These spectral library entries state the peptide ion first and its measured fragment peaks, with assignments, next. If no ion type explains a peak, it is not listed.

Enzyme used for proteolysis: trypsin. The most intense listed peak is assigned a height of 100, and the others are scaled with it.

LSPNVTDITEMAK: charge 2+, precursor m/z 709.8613
311.168 4 internal-PNV
398.199 2 internal-SPNV
478.228 3 y4+
511.280 6 b5+
527.241 4 internal-PNVTD
701.344 3 prec-NH3++
807.386 6 y7+
908.439 18 y8+
1007.504 12 y9+
1201.566 7 b11+
1218.593 100 y11+
1305.624 22 y12+
Assignment confidence: 99%

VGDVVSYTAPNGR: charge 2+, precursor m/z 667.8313
272.121 43 b3+
371.192 21 b4+
442.266 10 a5+
443.229 29 y4+
470.253 29 b5+
514.268 47 y5+
539.278 14 b6-H2O+
598.285 8 y6-NH3+
609.292 10 y12-H2O++
615.318 26 y6+
618.297 9 y12++
778.379 10 y7+
803.387 7 b8-H2O+
865.412 100 y8+
964.488 22 y9+
Assignment confidence: 99%

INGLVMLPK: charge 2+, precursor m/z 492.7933
244.161 35 y2+
285.151 20 b3+
357.254 8 y3+
483.781 10 prec-H2O++
488.285 37 y4+
587.354 95 y5+
610.322 4 b6-H2O+
611.314 22 b6-NH3+
628.348 10 b6+
700.434 12 y6+
757.458 97 y7+
854.475 29 y8-NH3+
871.503 100 y8+
Assignment confidence: 99%